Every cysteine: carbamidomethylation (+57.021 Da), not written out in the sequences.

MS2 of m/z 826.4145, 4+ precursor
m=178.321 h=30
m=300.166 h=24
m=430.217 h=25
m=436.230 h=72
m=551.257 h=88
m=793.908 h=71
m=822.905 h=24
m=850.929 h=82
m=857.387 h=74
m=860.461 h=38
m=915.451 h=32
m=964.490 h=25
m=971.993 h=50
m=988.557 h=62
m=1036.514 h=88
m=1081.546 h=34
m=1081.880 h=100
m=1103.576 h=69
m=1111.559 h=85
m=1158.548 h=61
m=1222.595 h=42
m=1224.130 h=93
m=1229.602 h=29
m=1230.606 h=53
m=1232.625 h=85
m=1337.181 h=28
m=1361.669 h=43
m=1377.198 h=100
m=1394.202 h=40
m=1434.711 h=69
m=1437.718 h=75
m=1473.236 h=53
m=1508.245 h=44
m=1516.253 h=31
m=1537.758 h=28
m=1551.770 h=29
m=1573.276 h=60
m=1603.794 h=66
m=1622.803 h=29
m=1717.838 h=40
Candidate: DRFDIPVKDEELENLPFFKPEPNSAEAR [99%]
PTMs: none
Molecular formula: C148H224N38O48
Calculated mass: 3301.6255 Da
Order not shown by the fragments: D1-R2, I5-V7, L15-P16, K19-P20, E21-P22
Fragment ions:
1377.198  z24++
1224.130  c20++
1036.514  z18++
551.257  c4
1232.625  c10
1111.559  c18++
850.929  z15++
1437.718  c24++
857.387  z8
436.230  c3
793.908  z14++
1103.576  c9
1434.711  z25++
1603.794  c13
988.557  c8
1158.548  z20++
1573.276  c27++
1230.606  y21++
1473.236  c25++
971.993  z17++
1508.245  z26++
1361.669  c11
1222.595  z21++
1394.202  c23++
1717.838  c14
860.461  c7
915.451  z16++
1516.253  y26++
1229.602  z11
1537.758  c26++
1337.181  c22++
964.490  c16++
430.217  z4

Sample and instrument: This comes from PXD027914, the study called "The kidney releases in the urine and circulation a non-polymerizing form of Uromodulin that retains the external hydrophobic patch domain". Recorded for this sample: organism: Homo sapiens; method: Orbitrap Fusion Lumos, trypsin digest, EThcD. The proteins underwent trypsin digestion. Fragmentation type: EThcD.